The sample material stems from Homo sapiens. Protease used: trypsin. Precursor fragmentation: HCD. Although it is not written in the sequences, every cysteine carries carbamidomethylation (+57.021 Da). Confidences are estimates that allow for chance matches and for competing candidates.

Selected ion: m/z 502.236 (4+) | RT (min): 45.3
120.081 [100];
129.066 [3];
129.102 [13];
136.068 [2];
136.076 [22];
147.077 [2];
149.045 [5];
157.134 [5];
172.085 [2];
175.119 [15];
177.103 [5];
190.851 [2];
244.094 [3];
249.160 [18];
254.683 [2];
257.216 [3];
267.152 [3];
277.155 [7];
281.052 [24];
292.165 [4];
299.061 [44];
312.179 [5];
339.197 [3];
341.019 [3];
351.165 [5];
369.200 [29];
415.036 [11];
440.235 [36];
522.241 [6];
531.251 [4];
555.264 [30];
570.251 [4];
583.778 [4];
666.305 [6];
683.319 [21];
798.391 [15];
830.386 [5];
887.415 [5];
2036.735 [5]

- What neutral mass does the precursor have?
  It is 2004.915 Da, since (m/z − 1.00728) × 4 gives that value.

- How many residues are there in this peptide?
  Residue count: 17.

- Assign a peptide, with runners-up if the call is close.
  IYKDMFFSSGFQDAGHR
Confidence in the match: very strong

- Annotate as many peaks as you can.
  {"120.081": "Imm-F", "129.066": "internal AG", "136.076": "Imm-Y", "175.119": "y1", "244.094": "internal QD", "249.160": "a2", "277.155": "b2", "292.165": "internal YK", "312.179": "y2", "369.200": "y3", "440.235": "y4", "522.241": "y10-H2O++", "531.251": "y10++", "555.264": "y5", "666.305": "y6-NH3", "683.319": "y6", "798.391": "b6", "830.386": "y7", "887.415": "y8"}

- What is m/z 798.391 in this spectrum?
  For m/z 798.391, the assignment is b6: the first 6 residues (IYKDMF), charge 1+.

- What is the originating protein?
  Mitogen-activated protein kinase kinase kinase 6 (MAP3K6, O95382), residues 359 to 375.